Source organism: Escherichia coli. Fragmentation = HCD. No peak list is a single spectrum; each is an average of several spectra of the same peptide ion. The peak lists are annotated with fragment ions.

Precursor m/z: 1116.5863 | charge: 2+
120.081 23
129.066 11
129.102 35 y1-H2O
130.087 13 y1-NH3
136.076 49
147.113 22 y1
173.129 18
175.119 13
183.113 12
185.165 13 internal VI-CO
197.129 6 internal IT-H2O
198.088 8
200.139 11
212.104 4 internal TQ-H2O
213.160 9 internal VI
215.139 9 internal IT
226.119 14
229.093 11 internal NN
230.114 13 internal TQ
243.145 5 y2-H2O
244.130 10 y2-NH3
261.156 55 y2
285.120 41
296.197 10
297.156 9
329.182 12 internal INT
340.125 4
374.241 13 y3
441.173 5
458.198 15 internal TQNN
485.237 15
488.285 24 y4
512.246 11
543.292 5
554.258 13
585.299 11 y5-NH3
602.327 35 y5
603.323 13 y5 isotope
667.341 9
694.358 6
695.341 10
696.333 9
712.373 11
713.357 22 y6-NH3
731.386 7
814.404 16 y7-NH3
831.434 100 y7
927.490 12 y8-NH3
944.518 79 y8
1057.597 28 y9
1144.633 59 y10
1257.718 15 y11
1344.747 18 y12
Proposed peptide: M(ox)AQVINTNSLSLITQNNINK - 99%
Calculated mass: 2231.1580 Da | Intensity explained: 67% | Protein match: Flagellin (fliC, P04949)